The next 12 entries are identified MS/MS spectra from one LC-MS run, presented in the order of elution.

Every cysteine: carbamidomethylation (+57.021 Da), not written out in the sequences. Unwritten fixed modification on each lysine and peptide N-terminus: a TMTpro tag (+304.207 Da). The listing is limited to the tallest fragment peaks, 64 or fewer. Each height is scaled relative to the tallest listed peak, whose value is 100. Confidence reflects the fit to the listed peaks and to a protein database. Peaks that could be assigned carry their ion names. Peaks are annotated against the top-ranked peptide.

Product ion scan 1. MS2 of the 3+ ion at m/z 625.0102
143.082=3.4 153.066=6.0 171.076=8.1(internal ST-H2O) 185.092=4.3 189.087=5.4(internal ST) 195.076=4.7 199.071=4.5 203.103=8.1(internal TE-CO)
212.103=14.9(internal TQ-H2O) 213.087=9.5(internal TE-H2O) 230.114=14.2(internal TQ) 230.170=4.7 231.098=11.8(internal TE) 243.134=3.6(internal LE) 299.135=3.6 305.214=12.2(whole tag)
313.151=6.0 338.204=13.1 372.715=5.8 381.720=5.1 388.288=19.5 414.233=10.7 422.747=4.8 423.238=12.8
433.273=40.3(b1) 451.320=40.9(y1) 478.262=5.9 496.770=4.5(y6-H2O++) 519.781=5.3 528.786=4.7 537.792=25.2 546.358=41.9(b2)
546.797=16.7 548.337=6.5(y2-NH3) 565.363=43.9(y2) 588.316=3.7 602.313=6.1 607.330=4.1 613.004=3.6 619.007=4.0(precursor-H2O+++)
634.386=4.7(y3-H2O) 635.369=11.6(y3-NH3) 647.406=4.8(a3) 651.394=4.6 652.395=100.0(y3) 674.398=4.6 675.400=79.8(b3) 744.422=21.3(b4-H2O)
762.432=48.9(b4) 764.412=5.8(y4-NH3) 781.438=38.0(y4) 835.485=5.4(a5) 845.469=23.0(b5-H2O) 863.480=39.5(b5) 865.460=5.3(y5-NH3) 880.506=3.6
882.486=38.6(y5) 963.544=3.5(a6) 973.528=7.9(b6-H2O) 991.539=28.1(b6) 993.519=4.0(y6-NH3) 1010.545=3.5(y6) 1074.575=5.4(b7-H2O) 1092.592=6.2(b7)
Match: QLESTQTESNK (very high, 99%)
Calculated mass: 1872.0086 Da
Intensity explained: 79%
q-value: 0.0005
Protein match: Kinesin-1 heavy chain (Kif5b, Q61768)
Protein positions: 610-620

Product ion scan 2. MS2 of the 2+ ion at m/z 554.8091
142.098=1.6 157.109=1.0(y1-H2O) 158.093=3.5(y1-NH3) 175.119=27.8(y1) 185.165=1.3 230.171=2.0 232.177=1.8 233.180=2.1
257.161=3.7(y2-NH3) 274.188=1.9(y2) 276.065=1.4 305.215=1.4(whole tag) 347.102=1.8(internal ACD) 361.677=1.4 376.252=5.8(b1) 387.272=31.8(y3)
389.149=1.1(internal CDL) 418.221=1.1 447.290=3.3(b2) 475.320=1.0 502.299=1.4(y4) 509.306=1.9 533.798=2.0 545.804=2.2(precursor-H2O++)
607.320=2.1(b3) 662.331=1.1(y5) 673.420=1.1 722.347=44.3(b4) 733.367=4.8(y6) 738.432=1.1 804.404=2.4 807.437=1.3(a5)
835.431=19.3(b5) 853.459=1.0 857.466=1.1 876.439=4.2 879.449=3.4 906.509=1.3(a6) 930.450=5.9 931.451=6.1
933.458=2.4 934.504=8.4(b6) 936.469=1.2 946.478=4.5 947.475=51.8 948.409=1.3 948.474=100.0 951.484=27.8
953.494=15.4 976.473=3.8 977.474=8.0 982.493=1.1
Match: AACDLVR (very high, 99%)
Calculated mass: 1107.6031 Da
Intensity explained: 39%
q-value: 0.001
Protein match: Exportin-2 (Cse1l, Q9ERK4)
Protein positions: 385-391

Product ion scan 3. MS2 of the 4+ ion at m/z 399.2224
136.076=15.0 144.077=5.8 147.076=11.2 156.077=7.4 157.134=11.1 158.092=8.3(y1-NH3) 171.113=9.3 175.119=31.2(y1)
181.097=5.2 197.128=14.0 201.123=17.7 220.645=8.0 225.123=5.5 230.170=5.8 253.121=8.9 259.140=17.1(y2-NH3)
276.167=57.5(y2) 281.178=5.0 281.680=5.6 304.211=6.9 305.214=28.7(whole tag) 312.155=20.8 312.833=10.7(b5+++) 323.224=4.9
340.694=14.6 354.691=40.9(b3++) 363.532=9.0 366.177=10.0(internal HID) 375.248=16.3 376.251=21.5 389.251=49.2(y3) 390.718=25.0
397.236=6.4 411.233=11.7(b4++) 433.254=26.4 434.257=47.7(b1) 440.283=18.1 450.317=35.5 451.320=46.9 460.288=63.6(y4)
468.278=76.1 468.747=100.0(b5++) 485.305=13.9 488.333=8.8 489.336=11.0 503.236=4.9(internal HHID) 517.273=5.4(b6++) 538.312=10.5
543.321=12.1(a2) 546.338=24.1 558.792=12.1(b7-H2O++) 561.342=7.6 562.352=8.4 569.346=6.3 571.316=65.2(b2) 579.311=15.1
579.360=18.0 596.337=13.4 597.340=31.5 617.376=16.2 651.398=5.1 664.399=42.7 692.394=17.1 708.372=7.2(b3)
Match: EHHIDPTAITR (very high, 99%)
Calculated mass: 1592.8595 Da
Intensity explained: 45%
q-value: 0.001

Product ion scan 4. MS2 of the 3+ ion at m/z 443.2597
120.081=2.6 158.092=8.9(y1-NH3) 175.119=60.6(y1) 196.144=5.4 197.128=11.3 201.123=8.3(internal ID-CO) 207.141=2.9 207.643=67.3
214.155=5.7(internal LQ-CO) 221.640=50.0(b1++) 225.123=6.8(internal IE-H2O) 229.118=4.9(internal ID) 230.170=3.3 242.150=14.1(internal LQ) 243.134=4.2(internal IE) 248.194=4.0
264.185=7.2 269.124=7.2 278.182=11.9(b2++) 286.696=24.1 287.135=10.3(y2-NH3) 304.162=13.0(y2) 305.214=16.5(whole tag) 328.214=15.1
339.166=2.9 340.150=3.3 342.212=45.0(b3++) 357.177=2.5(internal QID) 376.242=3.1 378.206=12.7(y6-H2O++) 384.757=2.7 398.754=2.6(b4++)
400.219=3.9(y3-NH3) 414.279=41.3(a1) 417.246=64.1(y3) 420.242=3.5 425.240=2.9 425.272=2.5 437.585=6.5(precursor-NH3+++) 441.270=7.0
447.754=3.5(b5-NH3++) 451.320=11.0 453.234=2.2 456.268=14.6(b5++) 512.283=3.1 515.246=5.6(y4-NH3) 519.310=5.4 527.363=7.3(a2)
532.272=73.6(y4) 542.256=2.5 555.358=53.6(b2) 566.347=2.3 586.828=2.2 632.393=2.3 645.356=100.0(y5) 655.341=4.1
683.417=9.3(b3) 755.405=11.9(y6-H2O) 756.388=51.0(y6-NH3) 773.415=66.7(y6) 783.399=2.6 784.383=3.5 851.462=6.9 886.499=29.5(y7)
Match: HLQIDIER (very high, 99%)
Calculated mass: 1326.7580 Da
Intensity explained: 78%
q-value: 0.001
Protein match: Protein diaphanous homolog 1 (Diaph1, O08808)
Protein positions: 447-454

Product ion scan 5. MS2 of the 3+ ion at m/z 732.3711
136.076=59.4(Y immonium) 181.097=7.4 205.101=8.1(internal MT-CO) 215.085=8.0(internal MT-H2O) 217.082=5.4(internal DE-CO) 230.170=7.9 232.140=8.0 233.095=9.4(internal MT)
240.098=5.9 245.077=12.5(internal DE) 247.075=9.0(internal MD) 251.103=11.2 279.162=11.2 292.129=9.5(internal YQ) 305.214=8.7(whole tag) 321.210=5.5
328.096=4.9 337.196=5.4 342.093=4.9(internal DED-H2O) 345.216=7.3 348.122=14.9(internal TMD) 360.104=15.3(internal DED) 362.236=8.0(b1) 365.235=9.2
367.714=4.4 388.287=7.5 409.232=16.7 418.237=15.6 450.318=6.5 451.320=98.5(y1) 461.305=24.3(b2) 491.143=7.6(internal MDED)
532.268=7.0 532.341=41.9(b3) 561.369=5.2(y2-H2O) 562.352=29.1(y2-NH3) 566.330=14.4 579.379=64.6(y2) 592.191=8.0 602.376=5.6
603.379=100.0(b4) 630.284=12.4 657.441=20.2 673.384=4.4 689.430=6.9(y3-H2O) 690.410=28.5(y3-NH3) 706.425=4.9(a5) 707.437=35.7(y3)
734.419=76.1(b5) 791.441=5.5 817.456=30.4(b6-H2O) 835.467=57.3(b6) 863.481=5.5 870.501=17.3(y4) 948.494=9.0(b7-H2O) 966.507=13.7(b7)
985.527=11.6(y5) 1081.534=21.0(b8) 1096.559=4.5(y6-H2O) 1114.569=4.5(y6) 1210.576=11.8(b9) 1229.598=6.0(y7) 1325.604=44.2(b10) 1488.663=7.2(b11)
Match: GVAAMTMDEDYQQK (very high, 99%)
Calculated mass: 2194.0895 Da
Intensity explained: 81%
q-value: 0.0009
Protein match: Intermembrane lipid transfer protein VPS13A (Vps13a, Q5H8C4)
Protein positions: 2923-2936

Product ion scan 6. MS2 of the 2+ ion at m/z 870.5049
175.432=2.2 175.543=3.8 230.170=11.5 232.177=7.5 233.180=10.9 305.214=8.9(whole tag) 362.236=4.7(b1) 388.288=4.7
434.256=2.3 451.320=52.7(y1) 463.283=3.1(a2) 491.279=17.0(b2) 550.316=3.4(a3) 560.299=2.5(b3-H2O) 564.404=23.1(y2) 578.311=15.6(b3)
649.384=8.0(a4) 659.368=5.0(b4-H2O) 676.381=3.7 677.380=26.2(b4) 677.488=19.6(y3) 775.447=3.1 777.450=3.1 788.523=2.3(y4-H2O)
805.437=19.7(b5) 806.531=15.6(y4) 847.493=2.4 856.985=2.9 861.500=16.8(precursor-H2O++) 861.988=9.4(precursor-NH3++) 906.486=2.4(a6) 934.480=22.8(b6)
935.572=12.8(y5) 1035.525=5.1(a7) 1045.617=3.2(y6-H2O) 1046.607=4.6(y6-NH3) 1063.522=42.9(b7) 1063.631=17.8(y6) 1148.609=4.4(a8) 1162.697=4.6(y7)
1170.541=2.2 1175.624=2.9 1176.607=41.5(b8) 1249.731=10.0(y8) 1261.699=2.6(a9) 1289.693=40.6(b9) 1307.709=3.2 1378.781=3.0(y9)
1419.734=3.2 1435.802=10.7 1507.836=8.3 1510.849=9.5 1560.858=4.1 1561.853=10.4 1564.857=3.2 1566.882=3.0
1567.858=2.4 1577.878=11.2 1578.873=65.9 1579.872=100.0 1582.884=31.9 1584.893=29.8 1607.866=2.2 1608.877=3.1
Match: GESVQEELLK (very high, 99%)
Calculated mass: 1738.9962 Da
Intensity explained: 56%
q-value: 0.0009
Protein match: Cytoskeleton-associated protein 5 (Ckap5, A2AGT5)
Protein positions: 122-131

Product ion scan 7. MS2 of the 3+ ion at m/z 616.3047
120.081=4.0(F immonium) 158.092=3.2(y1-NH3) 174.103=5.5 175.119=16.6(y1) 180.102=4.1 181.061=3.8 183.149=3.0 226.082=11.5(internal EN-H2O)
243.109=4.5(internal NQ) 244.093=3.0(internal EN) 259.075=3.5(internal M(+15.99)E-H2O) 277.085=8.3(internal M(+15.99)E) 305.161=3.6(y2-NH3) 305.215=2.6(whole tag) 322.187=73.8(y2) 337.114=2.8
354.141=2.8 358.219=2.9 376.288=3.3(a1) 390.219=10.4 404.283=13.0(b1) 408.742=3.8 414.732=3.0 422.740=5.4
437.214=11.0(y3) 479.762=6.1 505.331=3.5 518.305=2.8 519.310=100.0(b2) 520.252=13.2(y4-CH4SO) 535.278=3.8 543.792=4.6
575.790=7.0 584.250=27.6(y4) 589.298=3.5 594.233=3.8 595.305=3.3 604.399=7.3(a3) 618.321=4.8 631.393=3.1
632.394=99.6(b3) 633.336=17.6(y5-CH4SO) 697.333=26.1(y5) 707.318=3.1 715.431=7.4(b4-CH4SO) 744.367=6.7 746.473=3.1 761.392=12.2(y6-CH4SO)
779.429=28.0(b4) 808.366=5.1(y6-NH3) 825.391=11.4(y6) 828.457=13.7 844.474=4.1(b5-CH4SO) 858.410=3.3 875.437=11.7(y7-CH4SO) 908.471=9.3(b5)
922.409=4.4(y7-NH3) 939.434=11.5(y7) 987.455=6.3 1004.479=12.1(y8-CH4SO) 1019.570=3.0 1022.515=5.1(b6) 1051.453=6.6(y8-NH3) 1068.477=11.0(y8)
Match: VDIM(+15.99)ENQIM(+15.99)DFR (very high, 99%)
Calculated mass: 1845.8926 Da
Intensity explained: 82%
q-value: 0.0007
Protein match: Glutathione S-transferase Mu 5 (Gstm5, P48774)
Protein positions: 100-111

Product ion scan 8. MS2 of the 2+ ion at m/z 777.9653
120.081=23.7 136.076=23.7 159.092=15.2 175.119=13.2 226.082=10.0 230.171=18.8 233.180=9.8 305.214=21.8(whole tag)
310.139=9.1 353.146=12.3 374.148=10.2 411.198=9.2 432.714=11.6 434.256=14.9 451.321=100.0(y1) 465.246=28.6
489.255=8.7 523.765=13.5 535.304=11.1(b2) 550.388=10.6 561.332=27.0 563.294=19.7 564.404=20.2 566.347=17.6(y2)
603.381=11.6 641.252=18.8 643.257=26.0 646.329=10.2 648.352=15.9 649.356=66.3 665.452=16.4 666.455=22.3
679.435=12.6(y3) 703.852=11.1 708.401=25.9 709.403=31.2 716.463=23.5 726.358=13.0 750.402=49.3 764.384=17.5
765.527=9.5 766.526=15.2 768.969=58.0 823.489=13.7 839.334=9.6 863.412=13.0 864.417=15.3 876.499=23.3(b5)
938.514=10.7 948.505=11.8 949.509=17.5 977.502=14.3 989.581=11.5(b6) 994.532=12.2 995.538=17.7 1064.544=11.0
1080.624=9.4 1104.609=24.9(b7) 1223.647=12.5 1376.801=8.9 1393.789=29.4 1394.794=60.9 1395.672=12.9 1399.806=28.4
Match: TELEVLDK (high, 90%)
Calculated mass: 1553.9162 Da
Intensity explained: 17%
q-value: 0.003

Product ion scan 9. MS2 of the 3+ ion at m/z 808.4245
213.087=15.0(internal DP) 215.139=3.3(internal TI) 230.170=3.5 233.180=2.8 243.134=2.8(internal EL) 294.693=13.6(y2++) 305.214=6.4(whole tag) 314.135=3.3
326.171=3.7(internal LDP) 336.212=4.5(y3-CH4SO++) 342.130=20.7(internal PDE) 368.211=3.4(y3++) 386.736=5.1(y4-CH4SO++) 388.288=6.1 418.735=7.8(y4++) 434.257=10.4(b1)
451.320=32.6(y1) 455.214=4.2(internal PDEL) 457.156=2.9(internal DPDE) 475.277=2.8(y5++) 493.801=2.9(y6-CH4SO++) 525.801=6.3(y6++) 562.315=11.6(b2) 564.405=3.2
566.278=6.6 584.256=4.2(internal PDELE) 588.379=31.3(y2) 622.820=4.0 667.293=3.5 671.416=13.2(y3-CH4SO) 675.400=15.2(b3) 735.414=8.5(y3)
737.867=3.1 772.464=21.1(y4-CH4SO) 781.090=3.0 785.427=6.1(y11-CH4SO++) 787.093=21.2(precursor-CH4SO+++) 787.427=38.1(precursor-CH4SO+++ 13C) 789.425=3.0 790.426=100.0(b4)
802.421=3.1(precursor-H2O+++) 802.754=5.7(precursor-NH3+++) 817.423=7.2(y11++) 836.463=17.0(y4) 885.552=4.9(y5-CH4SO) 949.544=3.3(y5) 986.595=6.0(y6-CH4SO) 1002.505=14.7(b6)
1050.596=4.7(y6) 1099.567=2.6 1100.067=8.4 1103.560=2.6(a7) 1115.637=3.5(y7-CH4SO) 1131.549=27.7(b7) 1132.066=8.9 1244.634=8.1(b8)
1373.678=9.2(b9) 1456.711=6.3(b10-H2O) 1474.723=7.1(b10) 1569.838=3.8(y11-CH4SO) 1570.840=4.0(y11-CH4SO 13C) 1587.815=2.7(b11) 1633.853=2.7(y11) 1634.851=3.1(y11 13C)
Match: EQLDPDELETITM(+15.99)HK (very high, 99%)
Calculated mass: 2422.2547 Da
Intensity explained: 90%
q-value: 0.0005
Protein match: UDP-glucose:glycoprotein glucosyltransferase 1 (Uggt1, Q6P5E4)
Protein positions: 644-658

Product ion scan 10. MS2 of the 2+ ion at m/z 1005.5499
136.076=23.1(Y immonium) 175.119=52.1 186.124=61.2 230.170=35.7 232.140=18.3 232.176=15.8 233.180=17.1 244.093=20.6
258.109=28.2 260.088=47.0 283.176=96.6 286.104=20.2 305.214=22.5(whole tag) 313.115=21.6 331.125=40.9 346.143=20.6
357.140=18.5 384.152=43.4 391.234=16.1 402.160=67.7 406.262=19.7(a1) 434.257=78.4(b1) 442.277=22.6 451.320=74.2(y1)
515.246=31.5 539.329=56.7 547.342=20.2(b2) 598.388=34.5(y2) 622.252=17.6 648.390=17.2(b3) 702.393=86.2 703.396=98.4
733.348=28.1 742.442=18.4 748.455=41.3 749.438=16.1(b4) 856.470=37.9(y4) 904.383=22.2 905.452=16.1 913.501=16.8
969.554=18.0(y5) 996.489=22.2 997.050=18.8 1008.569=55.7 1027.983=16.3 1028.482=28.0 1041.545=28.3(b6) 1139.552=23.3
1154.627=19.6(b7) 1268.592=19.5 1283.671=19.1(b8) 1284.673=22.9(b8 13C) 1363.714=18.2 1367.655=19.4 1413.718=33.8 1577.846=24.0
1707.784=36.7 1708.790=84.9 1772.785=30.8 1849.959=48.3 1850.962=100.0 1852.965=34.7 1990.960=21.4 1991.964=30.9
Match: ELTTYEIEEFK (very high, 99%)
Calculated mass: 2009.0854 Da
Intensity explained: 20%
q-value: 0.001
Protein match: Opioid growth factor receptor-like protein 1 (Ogfrl1, Q8VE52)
Protein positions: 176-186

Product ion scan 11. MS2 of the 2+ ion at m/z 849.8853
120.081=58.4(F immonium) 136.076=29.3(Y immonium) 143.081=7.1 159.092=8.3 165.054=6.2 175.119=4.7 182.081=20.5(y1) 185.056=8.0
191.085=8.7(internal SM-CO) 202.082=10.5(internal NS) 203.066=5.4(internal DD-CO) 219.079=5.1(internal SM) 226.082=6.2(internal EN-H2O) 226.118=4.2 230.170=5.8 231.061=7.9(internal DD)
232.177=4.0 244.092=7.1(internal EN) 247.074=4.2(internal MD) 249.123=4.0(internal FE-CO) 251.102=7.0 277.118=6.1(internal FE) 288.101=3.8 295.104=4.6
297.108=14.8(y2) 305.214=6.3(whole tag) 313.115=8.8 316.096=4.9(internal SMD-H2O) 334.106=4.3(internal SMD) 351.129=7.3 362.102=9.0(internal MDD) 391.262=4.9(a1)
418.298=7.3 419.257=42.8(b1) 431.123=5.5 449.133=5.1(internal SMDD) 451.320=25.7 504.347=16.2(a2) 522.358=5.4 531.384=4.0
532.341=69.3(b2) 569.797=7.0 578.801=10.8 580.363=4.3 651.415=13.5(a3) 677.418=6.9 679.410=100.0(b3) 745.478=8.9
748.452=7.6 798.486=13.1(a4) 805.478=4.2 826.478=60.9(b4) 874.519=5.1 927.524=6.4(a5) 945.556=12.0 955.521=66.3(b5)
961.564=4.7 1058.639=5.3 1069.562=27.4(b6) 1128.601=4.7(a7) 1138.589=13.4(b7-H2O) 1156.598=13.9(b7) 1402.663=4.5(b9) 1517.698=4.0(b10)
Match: NIFFENSMDDY (very high, 99%)
Calculated mass: 1697.7568 Da
Intensity explained: 77%
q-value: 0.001
Protein match: Protein SCAI (Scai, Q8C8N2)
Protein positions: 596-606

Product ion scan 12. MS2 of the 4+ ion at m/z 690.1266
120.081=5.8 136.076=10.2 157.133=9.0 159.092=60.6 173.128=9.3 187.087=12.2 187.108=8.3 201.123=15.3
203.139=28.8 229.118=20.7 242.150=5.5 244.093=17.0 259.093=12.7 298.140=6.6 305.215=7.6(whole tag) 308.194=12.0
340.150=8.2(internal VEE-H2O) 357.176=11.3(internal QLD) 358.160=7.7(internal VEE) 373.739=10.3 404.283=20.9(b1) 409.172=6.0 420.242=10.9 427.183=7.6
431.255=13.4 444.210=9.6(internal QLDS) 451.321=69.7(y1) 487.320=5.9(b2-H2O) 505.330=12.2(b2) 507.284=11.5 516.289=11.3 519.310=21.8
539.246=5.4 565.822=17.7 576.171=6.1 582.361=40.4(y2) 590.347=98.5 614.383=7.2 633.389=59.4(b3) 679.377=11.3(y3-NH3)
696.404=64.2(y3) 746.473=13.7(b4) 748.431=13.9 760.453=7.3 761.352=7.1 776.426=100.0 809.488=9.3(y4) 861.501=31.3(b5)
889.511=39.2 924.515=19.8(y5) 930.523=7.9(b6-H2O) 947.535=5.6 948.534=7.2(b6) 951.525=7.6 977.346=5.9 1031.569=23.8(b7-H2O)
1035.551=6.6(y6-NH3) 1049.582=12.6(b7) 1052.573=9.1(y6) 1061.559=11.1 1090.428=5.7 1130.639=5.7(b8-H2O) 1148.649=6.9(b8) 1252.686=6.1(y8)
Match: VTQLDSTVEEVSLQDINMK (very high, 99%)
Calculated mass: 2756.4763 Da
Intensity explained: 42%
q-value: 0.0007
Protein match: Actin-binding protein WASF3 (Wasf3, Q8VHI6)
Protein positions: 80-98

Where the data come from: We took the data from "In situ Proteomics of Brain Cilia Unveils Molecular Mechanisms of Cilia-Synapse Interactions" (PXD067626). Sampled organism(s): Mus musculus. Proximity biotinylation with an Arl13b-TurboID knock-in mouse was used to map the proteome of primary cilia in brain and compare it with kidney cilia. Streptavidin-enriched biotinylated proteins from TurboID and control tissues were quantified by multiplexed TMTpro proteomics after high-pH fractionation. Experimental condition: extract: streptavidin-enriched biotinylated proteins; fraction: fraction 4. Enzymatic digestion was performed using trypsin. Tandem mass spectra were obtained by HCD.